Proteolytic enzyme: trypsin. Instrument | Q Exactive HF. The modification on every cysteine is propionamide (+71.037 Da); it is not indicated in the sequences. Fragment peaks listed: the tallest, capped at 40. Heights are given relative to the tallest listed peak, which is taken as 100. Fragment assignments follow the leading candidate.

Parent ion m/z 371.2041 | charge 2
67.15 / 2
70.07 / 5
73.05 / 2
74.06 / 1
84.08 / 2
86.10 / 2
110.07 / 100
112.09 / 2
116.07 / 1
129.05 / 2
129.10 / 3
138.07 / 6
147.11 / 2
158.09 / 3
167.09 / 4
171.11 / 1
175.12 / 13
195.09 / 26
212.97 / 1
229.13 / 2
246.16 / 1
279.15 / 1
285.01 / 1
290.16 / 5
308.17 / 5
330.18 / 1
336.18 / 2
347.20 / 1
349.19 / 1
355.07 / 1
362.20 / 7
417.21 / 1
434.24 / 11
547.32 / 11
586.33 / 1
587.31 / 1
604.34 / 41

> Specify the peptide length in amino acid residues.
Peptide length = 7 residues.

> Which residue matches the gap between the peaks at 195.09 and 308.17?
The gap comes to 113.08. The residue that fits is leucine or isoleucine (L/I), residue mass 113.08.

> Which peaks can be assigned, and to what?
imm T = 74.06 | imm L/I = 86.10 | imm H = 110.07 | imm R-NH3 = 112.09 | y1-NH3 = 158.09 | a2 = 167.09 | int. GI = 171.11 | y1 = 175.12 | b2 = 195.09 | y2-NH3 = 229.13 | y2 = 246.16 | b3-H2O = 290.16 | b3 = 308.17 | y3-NH3 = 330.18 | y3 = 347.20 | p-H2O^2+ = 362.20 | y4-NH3 = 417.21 | y4 = 434.24 | y5 = 547.32 | y6-H2O = 586.33 | y6-NH3 = 587.31 | y6 = 604.34

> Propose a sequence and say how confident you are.
HGISTAR (high)

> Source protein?
Trifunctional purine biosynthetic protein adenosine-3 (GART, Q59A32), residues 117 to 123.

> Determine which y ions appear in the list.
y1, y2, y3, y4, y5 and y6.

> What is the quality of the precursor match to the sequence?
Calculated m/z 371.2037 implies an error of +1.0 ppm.